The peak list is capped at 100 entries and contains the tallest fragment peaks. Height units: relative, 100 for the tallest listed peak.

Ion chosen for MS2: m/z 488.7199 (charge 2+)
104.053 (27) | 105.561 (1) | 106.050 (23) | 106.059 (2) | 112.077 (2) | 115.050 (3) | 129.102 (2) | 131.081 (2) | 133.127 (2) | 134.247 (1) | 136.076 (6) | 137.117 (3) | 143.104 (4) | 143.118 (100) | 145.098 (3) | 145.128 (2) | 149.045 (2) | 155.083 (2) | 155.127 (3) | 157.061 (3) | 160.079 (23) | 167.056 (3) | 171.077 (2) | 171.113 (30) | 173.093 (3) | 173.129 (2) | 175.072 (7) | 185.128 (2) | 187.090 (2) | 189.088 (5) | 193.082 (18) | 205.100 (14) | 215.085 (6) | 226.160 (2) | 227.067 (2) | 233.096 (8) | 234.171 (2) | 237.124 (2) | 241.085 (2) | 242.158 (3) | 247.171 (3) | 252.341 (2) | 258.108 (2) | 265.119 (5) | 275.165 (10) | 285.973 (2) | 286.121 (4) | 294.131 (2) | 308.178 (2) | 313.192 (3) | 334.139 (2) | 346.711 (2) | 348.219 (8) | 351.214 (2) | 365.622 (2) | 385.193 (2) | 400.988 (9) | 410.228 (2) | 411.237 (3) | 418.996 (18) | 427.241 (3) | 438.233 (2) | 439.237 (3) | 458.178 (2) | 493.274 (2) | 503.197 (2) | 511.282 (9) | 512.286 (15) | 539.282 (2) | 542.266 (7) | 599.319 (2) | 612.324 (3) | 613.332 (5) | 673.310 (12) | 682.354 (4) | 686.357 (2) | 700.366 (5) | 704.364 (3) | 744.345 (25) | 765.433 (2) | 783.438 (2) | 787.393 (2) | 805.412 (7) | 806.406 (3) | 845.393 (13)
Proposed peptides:
* MTAMDNASK[Label:13C(6)15N(2)] (prob. 0.99)
Modifications: a heavy SILAC label on K9; Elemental formula: C31[13C]6H65N9[15N]2O15S2; Precursor mass error: +0.8 ppm; Explained intensity: 24%; Backbone bonds with an ion: 8 of 8; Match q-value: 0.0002; Protein: ATP synthase F(1) complex subunit gamma, mitochondrial (ATP5F1C, P36542); Order taken from the database: none
Explained peaks: 104.053 -> immonium M, 744.345 -> y7, 205.100 -> a2, 845.393 -> y8, 673.310 -> y6, 233.096 -> b2, 542.266 -> y5, 215.085 -> b2-H2O, 286.121 -> b3-H2O, 155.127 -> y1, 313.192 -> y3, 242.158 -> y2, 427.241 -> y4, 137.117 -> y1-H2O

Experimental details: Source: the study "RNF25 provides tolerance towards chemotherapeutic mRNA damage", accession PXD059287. The sample under study is from Homo sapiens. Conditions of this sample: strain: HAP1; material: cells; dose: 5 µM; time: 4 hours; extract: diGly (ubiquitin remnant) peptide enrichment. The digestion used trypsin. Instrument used: Q Exactive Plus. Fragmentation used: HCD.